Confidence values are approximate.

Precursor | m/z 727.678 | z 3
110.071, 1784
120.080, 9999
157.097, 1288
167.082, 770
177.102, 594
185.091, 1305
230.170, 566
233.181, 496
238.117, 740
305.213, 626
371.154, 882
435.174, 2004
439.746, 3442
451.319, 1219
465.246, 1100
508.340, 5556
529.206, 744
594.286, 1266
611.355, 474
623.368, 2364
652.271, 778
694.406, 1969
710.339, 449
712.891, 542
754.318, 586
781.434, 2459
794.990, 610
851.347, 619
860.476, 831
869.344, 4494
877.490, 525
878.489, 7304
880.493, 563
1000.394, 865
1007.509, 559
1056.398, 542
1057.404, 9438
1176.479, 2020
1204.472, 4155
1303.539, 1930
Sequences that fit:
  [+304.2071]-C[+57.0215]EC[+57.0215]DMGFVPSADGK[+304.2071], very strong, 99%
Modified residues: a TMTpro tag on the N-terminus, carbamidomethylation on C1, carbamidomethylation on C3 and a TMTpro tag on K14 | Elemental formula: C79[13C]14H147N19[15N]4O30S3 | Cleavages seen: 13 of 13 | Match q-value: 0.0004 | Protein: Fibrillin-1 (FBN1, P35555) | Position in protein: 1429-1442 | Neutral mass: 2180.012 Da | Residues whose order the peaks leave open: none
Peak labels:
451.319 y1
508.340 y2
623.368 y3
694.406 y4
781.434 y5
878.489 y6
439.746 y6²⁺
465.246 b1
594.286 b2
754.318 b3
869.344 b4
1000.394 b5
1057.404 b6
1204.472 b7
1303.539 b8
860.476 y6-H2O
1176.479 a7
157.097 PS-CO internal
167.082 PS-H2O internal
185.091 PS internal
371.154 PSAD internal
120.080 imm. F
305.213 cleaved tag

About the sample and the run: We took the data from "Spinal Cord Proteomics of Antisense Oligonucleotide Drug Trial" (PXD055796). Origin (species): Homo sapiens. Sample conditions: run type: fraction series; material: spinal cord tissue; extract: high-pH reversed-phase peptide fraction; fraction: 62. Enzyme used for proteolysis: trypsin. Spectra were acquired by HCD fragmentation; the instrument was Orbitrap Astral.